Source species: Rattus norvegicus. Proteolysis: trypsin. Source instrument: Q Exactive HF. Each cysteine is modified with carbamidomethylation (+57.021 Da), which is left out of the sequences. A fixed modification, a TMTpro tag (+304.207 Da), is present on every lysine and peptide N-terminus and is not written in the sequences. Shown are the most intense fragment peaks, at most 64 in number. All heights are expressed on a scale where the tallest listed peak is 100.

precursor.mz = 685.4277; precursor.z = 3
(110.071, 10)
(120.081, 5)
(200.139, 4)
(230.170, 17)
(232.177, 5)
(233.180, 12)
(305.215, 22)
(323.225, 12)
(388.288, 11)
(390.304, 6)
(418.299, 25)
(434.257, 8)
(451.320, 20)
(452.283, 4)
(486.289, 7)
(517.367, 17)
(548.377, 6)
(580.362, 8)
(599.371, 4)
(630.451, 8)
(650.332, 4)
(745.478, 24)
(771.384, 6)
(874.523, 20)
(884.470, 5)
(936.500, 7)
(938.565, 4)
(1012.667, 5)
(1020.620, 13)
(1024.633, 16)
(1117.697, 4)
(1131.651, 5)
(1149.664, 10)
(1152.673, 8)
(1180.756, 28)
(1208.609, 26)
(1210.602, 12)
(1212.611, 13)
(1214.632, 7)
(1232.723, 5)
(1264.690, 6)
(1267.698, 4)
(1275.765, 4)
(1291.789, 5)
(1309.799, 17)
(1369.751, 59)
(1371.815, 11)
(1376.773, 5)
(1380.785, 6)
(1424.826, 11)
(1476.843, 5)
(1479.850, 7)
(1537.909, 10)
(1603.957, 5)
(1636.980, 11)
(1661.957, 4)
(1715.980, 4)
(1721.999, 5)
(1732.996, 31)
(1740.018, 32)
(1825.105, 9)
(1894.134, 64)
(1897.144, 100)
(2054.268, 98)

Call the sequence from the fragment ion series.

The precursor appears at m/z 685.4277 with charge 3+; its neutral mass is 2053.261 Da.

y fragments, read from the C-terminus, starting with one water and one proton (19.018):
y1 451.320: +432.302 = K(+304.21)
y2 580.362: +129.042 = E
y3 1012.667: +432.305 = K(+304.21)
y5 1180.756: +168.089 = a gap that fits A + P (order open)
y6 1309.799: +129.043 = E
y7 1424.826: +115.027 = D
y8 1537.909: +113.083 = L/I
y9 1636.980: +99.071 = V
Remaining mass between the last y ion and MH+: 417.29 = L/I with the terminal +304.21

We read the b series from the N-terminus, starting from a proton (1.007):
b1 418.299: +417.292 = L/I with the terminal +304.21
b2 517.367: +99.068 = V
b3 630.451: +113.084 = L/I
b4 745.478: +115.027 = D
b5 874.523: +129.045 = E
b ion 1603.957: +729.434 = a gap of unknown composition
What is left from the last b ion to MH+ less water: 432.30 = K(+304.21)

Together the steps give LVLDE[gap 168.089]KEK, with each open stretch written as its mass. L stands for leucine or isoleucine, which have the same mass.

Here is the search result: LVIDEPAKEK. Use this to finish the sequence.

PA accounts for the 168.089 gap (calc. 168.090).
Total: 2053.260 Da calculated, 2053.261 Da from the precursor.

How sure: 0.99
Ion assignments: 305.215 tag ion | 390.304 a1 | 418.299 b1 | 451.320 y1 | 517.367 b2 | 580.362 y2 | 630.451 b3 | 745.478 b4 | 874.523 b5 | 1012.667 y3 | 1180.756 y5 | 1291.789 y6-H2O | 1309.799 y6 | 1424.826 y7 | 1537.909 y8 | 1603.957 b9 | 1636.980 y9 | 2054.268 parent